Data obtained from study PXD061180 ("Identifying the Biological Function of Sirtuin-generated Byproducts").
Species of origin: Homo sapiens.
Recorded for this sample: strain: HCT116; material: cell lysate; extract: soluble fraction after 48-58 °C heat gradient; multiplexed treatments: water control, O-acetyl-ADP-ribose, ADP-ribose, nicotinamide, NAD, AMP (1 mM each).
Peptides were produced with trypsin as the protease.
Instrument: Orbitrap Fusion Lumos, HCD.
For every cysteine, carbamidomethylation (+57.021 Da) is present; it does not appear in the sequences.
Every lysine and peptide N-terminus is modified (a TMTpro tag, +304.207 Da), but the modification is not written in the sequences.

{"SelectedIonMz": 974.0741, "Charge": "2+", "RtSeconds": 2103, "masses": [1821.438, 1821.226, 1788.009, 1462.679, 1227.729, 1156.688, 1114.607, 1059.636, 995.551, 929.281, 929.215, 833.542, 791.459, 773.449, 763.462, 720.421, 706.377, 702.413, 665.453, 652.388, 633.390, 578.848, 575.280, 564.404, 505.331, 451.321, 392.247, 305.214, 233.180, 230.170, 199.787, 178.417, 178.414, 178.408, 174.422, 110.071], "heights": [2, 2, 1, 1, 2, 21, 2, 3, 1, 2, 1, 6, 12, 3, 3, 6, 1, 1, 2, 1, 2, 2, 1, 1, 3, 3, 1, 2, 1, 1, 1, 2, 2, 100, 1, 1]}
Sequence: SIQSAPPEPATLK (99%)
PTMs: only the fixed ones; Formula: C75[13C]14H149N17[15N]4O26; Monoisotopic mass: 1946.1334 Da; Error: +0.1 ppm; Share of listed intensity explained: 38%; Organism: Homo sapiens; Observed mass: 1946.134 Da
Peak identities: 451.32: y1+ +K | 564.40: y2+ +L | 665.45: y3+ +T | 833.54: y5+ +PA | 1059.64: y7+ +PE | 1156.69: y8+ +P | 578.85: y8++ | 1227.73: y9+ +A | 392.25: b1+ +S | 505.33: b2+ +I | 633.39: b3+ +Q | 720.42: b4+ +S | 791.46: b5+ +A | 1114.61: b8+ +PPE | 702.41: b4-H2O+ | 773.45: b5-H2O+ | 763.46: a5+ | 305.21: cleaved tag